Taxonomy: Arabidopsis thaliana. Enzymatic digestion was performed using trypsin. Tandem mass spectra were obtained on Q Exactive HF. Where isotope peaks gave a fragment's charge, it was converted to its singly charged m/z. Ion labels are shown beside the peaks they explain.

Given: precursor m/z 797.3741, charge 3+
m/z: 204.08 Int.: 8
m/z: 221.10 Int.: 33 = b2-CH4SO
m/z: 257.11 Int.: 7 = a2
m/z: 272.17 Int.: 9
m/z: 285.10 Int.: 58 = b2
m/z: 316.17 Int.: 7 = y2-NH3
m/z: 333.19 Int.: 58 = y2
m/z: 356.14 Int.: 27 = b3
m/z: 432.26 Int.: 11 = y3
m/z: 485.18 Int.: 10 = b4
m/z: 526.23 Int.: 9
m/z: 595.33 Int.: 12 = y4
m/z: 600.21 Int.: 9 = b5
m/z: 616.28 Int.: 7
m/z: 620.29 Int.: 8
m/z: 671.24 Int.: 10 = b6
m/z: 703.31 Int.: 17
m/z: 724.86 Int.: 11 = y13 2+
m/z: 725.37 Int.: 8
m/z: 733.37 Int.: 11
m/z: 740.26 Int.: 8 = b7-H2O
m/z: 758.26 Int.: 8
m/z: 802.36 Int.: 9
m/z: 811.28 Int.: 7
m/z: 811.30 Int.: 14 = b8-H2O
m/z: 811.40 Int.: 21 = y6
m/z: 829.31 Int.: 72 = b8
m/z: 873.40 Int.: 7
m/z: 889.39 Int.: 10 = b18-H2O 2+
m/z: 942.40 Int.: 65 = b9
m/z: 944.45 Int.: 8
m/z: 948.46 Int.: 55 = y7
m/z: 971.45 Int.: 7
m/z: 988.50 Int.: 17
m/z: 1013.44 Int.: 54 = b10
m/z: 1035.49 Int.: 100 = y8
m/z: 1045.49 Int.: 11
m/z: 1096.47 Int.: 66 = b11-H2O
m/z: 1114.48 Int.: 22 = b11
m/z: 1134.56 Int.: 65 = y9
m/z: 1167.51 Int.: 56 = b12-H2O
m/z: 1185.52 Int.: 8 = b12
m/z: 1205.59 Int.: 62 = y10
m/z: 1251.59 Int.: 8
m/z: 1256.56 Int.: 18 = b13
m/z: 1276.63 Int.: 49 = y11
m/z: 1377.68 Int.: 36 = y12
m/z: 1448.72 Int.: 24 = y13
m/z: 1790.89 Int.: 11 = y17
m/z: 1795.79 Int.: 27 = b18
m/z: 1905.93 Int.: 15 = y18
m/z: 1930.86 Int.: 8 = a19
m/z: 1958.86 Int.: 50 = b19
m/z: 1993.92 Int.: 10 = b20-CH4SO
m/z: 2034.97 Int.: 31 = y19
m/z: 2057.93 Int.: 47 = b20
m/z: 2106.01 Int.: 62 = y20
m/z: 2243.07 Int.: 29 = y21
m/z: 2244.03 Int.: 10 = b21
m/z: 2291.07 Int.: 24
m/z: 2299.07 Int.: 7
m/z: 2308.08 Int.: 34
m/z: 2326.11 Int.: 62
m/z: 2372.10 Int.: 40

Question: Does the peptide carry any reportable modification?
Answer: Reportable modification: yes; oxidation on M1.

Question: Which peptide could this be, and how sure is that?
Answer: M(+15.99)HAEDASALATAAVSHSEYVWK (confidence 95%)

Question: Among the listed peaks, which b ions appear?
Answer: b2, b3, b4, b5, b6, b8, b9, b10, b11, b12, b13, b18, b19, b20 and b21.

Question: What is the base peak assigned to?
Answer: m/z 1035.49 is due to y8, that is, the last 8 residues (SHSEYVWK), charge 1+.

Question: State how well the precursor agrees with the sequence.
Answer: Compared with the calculated m/z (797.3742), the error amounts to -0.2 ppm.

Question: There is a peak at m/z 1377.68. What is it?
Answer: The peak at m/z 1377.68 is assigned to y12, which represents the last 12 residues (TAAVSHSEYVWK), charge 1+.